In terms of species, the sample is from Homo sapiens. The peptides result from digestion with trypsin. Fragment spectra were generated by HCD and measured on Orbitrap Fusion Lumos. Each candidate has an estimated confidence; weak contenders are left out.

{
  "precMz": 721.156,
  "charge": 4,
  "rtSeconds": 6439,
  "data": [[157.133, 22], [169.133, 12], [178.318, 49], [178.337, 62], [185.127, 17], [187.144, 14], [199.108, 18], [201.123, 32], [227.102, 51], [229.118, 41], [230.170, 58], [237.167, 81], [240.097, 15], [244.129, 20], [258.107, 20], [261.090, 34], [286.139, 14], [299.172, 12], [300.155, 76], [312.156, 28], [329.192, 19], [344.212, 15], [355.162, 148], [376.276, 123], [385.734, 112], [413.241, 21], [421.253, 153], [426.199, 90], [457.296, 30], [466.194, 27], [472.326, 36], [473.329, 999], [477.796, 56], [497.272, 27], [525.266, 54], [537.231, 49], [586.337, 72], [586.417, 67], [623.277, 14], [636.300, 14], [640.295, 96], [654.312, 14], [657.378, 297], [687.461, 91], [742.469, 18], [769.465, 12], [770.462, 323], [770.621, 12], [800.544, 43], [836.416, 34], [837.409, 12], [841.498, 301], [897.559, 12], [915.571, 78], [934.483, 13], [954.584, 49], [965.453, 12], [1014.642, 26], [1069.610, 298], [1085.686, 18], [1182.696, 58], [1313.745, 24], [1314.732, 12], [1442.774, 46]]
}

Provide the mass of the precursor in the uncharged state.
With 1.00728 as the proton mass, (m/z − 1.00728) × 4 = 2880.595 Da.

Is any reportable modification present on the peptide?
Yes. Modification entry: a TMT 6/10/11-plex tag on the N-terminus and a TMT 6/10/11-plex tag on K22.

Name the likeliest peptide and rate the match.
* [TMT6plex]-NLEALALDLMEPEQAVDLTLPK[TMT6plex] (confidence 99%)

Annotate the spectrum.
[(157.133, "int(AL-CO)"), (185.127, "int(AL)"), (199.108, "int(EP-CO)"), (201.123, "int(LD-CO)"), (227.102, "int(EP)"), (229.118, "int(LD)"), (230.170, "cleaved tag"), (237.167, "y2²⁺"), (240.097, "int(EQ-H2O)"), (258.107, "int(EQ)"), (261.090, "int(ME)"), (286.139, "int(AVD)"), (299.172, "int(QAV)"), (300.155, "int(ALD)"), (344.212, "b1"), (355.162, "int(PEQ)"), (376.276, "y1"), (413.241, "int(LALD)"), (426.199, "int(PEQA)"), (457.296, "b2"), (473.329, "y2"), (525.266, "int(PEQAV)"), (586.337, "b3"), (586.417, "y3"), (640.295, "int(PEQAVD)"), (657.378, "b4"), (687.461, "y4"), (742.469, "a5"), (770.462, "b5"), (800.544, "y5"), (841.498, "b6"), (897.559, "y6-H2O"), (915.571, "y6"), (954.584, "b7"), (1014.642, "y7"), (1069.610, "b8"), (1085.686, "y8"), (1182.696, "b9"), (1313.745, "b10"), (1442.774, "b11")]

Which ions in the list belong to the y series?
y1, y2, y3, y4, y5, y6, y7 and y8.

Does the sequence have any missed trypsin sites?
Missed sites: 0.

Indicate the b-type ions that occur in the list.
b1, b2, b3, b4, b5, b6, b7, b8, b9, b10 and b11.

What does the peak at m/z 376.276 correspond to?
m/z 376.276 represents y1, namely the last residue (K), charge 1+.